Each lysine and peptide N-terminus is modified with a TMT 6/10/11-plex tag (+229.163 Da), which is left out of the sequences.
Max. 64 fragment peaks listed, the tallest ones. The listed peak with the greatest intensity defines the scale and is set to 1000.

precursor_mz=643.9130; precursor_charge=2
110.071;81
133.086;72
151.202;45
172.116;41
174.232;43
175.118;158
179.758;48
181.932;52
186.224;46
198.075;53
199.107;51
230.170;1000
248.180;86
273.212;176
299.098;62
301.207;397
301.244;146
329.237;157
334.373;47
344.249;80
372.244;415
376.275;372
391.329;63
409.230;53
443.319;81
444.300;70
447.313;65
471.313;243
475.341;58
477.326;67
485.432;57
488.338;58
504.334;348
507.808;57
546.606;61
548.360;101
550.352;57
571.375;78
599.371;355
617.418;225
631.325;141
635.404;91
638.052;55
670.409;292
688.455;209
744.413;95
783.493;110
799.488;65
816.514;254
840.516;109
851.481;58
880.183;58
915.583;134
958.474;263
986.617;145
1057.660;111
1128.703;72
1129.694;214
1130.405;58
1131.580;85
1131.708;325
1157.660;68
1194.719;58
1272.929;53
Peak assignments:
cleaved tag 230.170
a1+ 273.212
b1+ 301.207
a2+ 344.249
b2+ 372.244
y1+ 376.275
a3+ 443.319
y2+ 447.313
b3+ 471.313
y3+ 504.334
a4+ 571.375
b4+ 599.371
y4+ 617.418
parent-NH3++ 635.404
b5+ 670.409
y5+ 688.455
b6+ 783.493
y6-NH3+ 799.488
y6+ 816.514
b7+ 840.516
y7+ 915.583
y8+ 986.617
Likeliest peptide: AAVQALGAK [99%]
Molecular formula: C52[13C]8H105N13[15N]2O15
Calculated monoisotopic mass: 1285.8124 Da
Source protein: long-chain-fatty-acid--CoA ligase (ACSL3, A0A8C0RK60)
Residues: 257-265
Order taken from the database: none

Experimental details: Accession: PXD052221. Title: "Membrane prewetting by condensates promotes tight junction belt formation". In terms of species, the sample is from Canis lupus familiaris. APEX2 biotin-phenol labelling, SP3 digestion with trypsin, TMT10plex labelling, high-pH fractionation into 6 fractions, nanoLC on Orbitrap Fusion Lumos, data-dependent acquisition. The enzyme used for digestion was trypsin. Recorded on Orbitrap Fusion Lumos.